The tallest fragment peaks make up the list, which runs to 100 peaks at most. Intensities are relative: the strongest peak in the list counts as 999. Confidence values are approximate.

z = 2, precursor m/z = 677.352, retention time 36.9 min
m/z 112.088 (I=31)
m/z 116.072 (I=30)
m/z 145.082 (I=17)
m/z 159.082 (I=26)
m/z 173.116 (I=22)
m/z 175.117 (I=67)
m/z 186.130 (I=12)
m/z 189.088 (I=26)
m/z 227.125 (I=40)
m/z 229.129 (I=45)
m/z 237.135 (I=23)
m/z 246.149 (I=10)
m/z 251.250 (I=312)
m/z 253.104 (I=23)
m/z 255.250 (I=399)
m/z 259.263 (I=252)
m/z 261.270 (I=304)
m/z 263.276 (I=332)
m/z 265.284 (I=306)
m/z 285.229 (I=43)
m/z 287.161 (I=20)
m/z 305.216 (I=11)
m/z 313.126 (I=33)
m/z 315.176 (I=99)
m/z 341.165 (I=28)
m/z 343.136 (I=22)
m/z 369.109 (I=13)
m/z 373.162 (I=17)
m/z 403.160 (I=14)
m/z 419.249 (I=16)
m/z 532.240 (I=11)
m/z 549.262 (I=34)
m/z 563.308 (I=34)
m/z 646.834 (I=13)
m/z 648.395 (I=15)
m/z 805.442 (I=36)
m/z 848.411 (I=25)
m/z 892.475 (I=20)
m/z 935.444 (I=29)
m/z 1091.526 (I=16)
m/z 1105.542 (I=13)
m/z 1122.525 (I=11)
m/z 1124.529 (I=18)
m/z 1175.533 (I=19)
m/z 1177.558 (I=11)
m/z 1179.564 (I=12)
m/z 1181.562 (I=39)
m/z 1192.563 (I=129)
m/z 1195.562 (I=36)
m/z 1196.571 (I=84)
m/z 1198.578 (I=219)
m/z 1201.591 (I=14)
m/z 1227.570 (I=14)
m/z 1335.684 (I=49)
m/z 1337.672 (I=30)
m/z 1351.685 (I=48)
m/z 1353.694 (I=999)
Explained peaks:
ion	m/z
y1	175.117
y5	549.262
y8	848.411
y9	935.444
b1	419.249
b3	563.308
b5	805.442
b6	892.475
b9	1179.564
y2-NH3	229.129
y5-NH3	532.240
b8-NH3	1091.526
prec	1353.694
R-NH3 immonium	112.088
cleaved tag	305.216
Match: (+304.21)-NSGLESSEAR
Confidence: 90%
Intensity explained: 30% | Bond coverage: 6 of 9 | Protein: ADP-ribosylation factor GTPase-activating protein 2 (Arfgap2, A0A8C2QFT1) | Location: 426-435 | Protein's organism: Cricetulus griseus | Order not shown by the fragments: L4-E5, S7-A9

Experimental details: Taxon: Cricetulus griseus. Experimental condition: run type: fraction series; strain: CHO-K1 GS; material: cells; extract: tryptic peptides, high pH reversed-phase fraction; fraction: fraction 1. The digest was prepared with trypsin. Data acquired on timsTOF Pro.